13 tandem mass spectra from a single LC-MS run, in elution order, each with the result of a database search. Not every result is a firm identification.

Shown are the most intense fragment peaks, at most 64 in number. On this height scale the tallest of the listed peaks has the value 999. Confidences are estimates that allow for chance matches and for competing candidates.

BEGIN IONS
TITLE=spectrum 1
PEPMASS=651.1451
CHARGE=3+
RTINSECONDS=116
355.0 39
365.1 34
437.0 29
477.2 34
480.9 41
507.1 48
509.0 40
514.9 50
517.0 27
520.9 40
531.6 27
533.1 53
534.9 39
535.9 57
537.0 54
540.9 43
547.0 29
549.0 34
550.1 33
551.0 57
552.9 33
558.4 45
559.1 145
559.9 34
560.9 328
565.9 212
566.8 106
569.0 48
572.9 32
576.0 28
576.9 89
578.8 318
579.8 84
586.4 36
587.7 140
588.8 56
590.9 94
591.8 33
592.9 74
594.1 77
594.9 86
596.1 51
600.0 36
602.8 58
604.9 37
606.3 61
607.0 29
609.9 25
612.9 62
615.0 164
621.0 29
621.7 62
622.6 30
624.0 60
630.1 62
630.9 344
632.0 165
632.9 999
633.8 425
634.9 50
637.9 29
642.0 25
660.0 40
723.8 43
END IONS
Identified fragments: none
Match: no reliable match

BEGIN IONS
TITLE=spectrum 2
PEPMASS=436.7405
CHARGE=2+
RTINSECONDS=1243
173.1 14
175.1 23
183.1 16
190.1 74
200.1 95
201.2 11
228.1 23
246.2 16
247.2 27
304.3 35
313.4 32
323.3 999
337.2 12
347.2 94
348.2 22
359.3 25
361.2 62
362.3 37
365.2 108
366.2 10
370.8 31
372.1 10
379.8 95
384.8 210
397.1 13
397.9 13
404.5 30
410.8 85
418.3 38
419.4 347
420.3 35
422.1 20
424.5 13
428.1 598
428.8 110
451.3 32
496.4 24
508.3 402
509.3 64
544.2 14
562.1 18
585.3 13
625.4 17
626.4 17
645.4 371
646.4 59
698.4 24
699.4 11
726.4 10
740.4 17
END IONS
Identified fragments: [(175.1, "y1 +R"), (451.3, "y3 +YI"), (508.3, "y4 +G"), (645.4, "y5 +H"), (323.3, "y5^2+"), (379.8, "y6^2+ +L"), (228.1, "b2 +NL"), (365.2, "b3 +H"), (698.4, "b6 +GYI"), (347.2, "b3-H2O"), (200.1, "a2"), (428.1, "prec-H2O^2+"), (366.2, "b3 M+1"), (509.3, "y4 M+1"), (646.4, "y5 M+1"), (699.4, "b6 M+1")]
Match: NLHGYIR - 90%
Modifications: none

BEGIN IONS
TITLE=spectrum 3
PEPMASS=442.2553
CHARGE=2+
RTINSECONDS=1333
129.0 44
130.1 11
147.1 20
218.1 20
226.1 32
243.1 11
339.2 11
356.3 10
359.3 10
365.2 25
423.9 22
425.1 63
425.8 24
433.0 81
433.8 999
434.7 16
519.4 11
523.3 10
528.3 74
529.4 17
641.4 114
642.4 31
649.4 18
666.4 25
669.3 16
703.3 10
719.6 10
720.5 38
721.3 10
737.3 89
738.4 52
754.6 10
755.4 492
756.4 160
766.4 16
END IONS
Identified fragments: [(147.1, "y1 +K"), (218.1, "y2 +A"), (365.2, "y3 +F"), (528.3, "y4 +Y"), (641.4, "y5 +L"), (755.4, "y6 +N"), (666.4, "b5"), (737.3, "b6 +A"), (129.0, "y1-H2O"), (226.1, "b2-NH3"), (720.5, "b6-NH3"), (433.0, "prec-H2O^2+"), (529.4, "y4 M+1"), (642.4, "y5 M+1"), (721.3, "b6-NH3 M+1"), (756.4, "y6 M+1")]
Match: KNLYFAK - 95%
Modifications: none

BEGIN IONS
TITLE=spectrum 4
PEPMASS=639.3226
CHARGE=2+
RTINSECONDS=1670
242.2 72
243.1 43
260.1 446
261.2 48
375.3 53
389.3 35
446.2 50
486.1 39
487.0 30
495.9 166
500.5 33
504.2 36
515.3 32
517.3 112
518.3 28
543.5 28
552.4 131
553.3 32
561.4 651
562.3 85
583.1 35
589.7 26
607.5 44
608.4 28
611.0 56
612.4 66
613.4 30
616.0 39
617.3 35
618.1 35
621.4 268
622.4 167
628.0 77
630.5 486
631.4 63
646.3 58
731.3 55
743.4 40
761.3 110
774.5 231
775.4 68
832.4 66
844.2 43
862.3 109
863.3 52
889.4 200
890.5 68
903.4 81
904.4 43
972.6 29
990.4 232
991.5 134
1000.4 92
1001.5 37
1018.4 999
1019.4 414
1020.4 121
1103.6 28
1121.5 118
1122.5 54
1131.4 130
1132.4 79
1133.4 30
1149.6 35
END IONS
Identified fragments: [(375.3, "y3 +DLK"), (446.2, "y4 +A"), (517.3, "y5 +A"), (646.3, "y6 +E"), (774.5, "y7 +K"), (889.4, "y8 +D"), (990.4, "y9 +T"), (495.9, "y9^2+"), (1121.5, "y10 +M"), (561.4, "y10^2+"), (389.3, "b4"), (504.2, "b5 +D"), (761.3, "b7 +KE"), (832.4, "b8 +A"), (903.4, "b9 +A"), (1018.4, "b10 +D"), (1131.4, "b11 +L"), (242.2, "y2-H2O"), (552.4, "y10-H2O^2+"), (486.1, "b5-H2O"), (1000.4, "b10-H2O"), (260.1, "y2 or a3"), (630.5, "prec-H2O^2+"), (518.3, "y5 M+1"), (775.4, "y7 M+1"), (890.5, "y8 M+1"), (904.4, "b9 M+1"), (991.5, "y9 M+1"), (1019.4, "b10 M+1"), (1122.5, "y10 M+1"), (1132.4, "b11 M+1")]
Match: GVMTDKEAADLK - 99%
Modifications: none

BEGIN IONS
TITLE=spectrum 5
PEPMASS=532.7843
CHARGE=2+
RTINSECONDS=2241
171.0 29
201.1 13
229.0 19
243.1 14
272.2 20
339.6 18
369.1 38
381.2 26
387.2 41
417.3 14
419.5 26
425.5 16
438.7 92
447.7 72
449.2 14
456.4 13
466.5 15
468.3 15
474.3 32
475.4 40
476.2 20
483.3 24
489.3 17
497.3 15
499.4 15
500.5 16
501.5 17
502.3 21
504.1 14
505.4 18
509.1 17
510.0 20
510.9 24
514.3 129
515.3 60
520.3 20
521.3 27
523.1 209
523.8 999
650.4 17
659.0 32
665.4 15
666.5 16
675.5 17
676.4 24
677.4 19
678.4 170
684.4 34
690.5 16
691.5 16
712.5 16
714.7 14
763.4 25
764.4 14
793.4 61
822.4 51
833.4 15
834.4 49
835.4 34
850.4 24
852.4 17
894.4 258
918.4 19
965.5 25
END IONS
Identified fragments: none
Match: unassigned

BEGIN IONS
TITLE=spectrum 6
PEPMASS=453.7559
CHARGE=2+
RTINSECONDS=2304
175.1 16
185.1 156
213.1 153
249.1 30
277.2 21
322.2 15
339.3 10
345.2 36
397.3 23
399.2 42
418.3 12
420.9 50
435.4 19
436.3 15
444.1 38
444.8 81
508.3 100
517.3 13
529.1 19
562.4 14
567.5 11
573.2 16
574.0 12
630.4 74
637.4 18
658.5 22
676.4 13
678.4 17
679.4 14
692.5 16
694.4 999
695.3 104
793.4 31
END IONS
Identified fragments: [(175.1, "y1 +R"), (345.2, "y3 +GL"), (508.3, "y4 +Y"), (694.4, "y6 +GE"), (793.4, "y7 +V"), (397.3, "y7^2+"), (213.1, "b2 +LV"), (399.2, "b4 +GE"), (185.1, "a2"), (444.8, "prec-H2O^2+"), (695.3, "y6 M+1")]
Match: LVGEYGLR - 95%
Modifications: none

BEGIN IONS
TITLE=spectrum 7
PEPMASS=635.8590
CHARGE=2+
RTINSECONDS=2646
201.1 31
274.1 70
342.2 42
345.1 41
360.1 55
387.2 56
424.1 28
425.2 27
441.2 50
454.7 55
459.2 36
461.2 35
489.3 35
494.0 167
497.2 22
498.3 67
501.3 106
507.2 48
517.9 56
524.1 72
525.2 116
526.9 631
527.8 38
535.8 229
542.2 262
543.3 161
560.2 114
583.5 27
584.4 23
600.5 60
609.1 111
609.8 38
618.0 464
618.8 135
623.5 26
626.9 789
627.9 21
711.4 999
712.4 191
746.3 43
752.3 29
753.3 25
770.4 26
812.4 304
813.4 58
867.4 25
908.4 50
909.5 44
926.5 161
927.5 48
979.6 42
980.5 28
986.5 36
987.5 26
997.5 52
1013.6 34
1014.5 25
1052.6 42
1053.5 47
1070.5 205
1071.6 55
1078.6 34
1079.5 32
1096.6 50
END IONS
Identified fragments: [(274.1, "y2 +VR"), (387.2, "y3 +I"), (501.3, "y4 +N"), (711.4, "y6 +PI"), (812.4, "y7 +T"), (926.5, "y8 +N"), (1013.6, "y9 +S"), (507.2, "y9^2+"), (1070.5, "y10 +G"), (535.8, "y10^2+"), (201.1, "b2 +SL"), (345.1, "b4 +GS"), (459.2, "b5 +N"), (560.2, "b6 +T"), (770.4, "b8 +PI"), (997.5, "b10 +NI"), (1096.6, "b11 +V"), (908.4, "y8-H2O"), (1052.6, "y10-H2O"), (1053.5, "y10-NH3"), (526.9, "y10-H2O^2+"), (441.2, "b5-H2O"), (542.2, "b6-H2O"), (752.3, "b8-H2O"), (867.4, "b9-NH3"), (979.6, "b10-H2O"), (1078.6, "b11-H2O"), (626.9, "prec-H2O^2+"), (712.4, "y6 M+1"), (813.4, "y7 M+1"), (927.5, "y8 M+1"), (1014.5, "y9 M+1"), (1071.6, "y10 M+1")]
Match: SLGSNTPINIVR - 99%
Modifications: none

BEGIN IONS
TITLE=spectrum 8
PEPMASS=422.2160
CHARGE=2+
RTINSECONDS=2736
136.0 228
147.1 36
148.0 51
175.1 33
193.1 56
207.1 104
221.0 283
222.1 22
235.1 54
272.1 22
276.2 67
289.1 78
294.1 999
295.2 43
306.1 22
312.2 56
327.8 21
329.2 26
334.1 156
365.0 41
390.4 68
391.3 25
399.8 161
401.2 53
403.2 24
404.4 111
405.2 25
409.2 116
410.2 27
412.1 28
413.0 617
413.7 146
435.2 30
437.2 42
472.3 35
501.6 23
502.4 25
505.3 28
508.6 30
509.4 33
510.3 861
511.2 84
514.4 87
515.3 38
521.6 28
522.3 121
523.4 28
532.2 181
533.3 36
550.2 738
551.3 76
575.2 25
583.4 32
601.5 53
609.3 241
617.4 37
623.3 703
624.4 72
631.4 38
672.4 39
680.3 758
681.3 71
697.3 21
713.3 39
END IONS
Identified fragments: [(147.1, "y1 +K"), (294.1, "y2 +F"), (409.2, "y3 +D"), (510.3, "y4 +T"), (623.3, "y5 +I"), (680.3, "y6 +G"), (221.0, "b2 +YG"), (334.1, "b3 +I"), (435.2, "b4 +T"), (550.2, "b5 +D"), (697.3, "b6 +F"), (276.2, "y2-H2O"), (532.2, "b5-H2O"), (193.1, "a2"), (306.1, "a3"), (413.0, "prec-H2O^2+"), (410.2, "y3 M+1"), (511.2, "y4 M+1"), (533.3, "b5-H2O M+1"), (551.3, "b5 M+1"), (624.4, "y5 M+1"), (681.3, "y6 M+1")]
Match: YGITDFK - 90%
Modifications: none

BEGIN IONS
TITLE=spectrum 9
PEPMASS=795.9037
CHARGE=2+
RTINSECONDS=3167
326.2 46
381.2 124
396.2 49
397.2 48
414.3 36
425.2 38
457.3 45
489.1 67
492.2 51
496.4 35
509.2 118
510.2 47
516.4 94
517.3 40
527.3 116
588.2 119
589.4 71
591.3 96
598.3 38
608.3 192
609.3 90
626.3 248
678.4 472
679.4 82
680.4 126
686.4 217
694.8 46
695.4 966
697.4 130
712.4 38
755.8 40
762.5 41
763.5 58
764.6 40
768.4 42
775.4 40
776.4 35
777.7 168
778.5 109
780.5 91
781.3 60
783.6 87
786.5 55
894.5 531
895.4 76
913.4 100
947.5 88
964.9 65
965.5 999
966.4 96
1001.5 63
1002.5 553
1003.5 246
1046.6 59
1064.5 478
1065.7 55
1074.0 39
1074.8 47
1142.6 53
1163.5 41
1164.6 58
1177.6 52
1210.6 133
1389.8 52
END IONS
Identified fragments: none
Match: unassigned

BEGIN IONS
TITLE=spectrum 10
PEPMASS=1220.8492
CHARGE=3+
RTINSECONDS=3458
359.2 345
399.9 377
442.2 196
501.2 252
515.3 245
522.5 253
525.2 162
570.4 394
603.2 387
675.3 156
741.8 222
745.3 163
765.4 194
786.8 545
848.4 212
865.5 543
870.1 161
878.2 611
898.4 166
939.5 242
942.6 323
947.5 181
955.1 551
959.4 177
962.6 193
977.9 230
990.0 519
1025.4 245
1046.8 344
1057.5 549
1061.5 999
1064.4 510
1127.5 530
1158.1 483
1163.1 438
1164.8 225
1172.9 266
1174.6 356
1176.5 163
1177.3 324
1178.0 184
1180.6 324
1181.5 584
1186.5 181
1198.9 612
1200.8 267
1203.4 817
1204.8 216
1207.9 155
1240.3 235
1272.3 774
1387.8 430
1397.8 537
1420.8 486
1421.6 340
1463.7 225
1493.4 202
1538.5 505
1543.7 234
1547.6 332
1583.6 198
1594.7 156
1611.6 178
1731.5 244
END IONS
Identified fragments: none
Match: none found

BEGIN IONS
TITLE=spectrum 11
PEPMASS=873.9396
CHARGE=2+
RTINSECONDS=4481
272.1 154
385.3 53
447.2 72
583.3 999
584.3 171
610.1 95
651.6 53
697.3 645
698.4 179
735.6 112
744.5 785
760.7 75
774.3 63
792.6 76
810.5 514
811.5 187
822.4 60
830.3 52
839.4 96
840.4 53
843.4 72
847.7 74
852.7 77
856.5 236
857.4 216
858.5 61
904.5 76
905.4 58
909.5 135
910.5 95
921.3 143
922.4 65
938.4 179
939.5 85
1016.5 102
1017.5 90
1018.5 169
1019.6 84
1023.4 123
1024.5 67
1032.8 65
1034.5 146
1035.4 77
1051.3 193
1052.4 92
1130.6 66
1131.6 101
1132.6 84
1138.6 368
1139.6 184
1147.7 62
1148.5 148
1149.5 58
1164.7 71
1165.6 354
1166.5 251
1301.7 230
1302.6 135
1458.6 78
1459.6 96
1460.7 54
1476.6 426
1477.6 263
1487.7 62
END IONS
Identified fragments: none
Match: unknown

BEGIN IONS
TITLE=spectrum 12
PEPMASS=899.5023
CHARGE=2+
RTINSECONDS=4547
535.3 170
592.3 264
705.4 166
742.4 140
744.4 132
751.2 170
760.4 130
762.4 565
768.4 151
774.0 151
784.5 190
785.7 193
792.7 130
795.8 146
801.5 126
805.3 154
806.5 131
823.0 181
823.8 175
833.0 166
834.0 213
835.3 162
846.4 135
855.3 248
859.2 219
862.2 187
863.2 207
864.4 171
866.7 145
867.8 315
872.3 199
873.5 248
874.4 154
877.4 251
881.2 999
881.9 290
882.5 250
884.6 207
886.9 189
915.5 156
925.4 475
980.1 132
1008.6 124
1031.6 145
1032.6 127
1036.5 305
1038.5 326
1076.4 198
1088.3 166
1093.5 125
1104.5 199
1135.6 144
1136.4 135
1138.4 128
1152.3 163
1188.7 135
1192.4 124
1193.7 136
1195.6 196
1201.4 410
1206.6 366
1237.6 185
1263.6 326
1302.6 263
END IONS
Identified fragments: [(535.3, "y5"), (592.3, "y6 +G"), (705.4, "y7 +I"), (762.4, "y8 +G"), (925.4, "y9 +Y"), (1038.5, "y10 +I"), (1201.4, "y11 +Y"), (1302.6, "y12 +T"), (760.4, "b7"), (873.5, "b8 +I"), (1036.5, "b9 +Y"), (1093.5, "b10 +G"), (1206.6, "b11 +I"), (1263.6, "b12 +G"), (742.4, "b7-H2O"), (1188.7, "b11-H2O"), (874.4, "b8 M+1")]
Match: IVVALTYIYGIGDTTAK - 98%
Modifications: none

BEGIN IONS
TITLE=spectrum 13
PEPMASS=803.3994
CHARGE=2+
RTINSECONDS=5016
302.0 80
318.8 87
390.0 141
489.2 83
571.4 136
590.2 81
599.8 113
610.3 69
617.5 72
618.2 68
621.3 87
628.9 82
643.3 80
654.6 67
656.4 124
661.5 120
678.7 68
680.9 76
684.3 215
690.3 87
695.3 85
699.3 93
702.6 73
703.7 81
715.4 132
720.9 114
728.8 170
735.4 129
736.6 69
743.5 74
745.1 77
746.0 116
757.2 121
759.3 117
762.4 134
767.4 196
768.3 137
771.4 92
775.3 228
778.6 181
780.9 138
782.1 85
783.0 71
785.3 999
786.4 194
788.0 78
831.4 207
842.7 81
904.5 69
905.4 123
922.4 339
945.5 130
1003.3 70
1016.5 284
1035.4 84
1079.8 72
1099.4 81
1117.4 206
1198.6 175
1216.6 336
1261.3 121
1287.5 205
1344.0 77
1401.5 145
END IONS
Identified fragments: [(390.0, "y3 +ANW"), (489.2, "y4 +V"), (590.2, "y5 +T"), (775.3, "y7 +NA"), (922.4, "y8 +F"), (1035.4, "y9 +I"), (571.4, "b5"), (684.3, "b6 +I"), (831.4, "b7 +F"), (945.5, "b8 +N"), (1016.5, "b9 +A"), (1117.4, "b10 +T"), (1216.6, "b11 +V"), (1287.5, "b12 +A"), (1401.5, "b13 +N"), (302.0, "y2-NH3"), (643.3, "y6-H2O"), (904.5, "y8-H2O"), (905.4, "y8-NH3"), (1099.4, "b10-H2O"), (1198.6, "b11-H2O"), (656.4, "a6")]
Match: DLVDQIFNATVANW - 99%
Modifications: none

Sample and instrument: Digestion: trypsin. Instrument and fragmentation method: LTQ Orbitrap Velos, CID. Fragment tolerance: 0.5 m/z.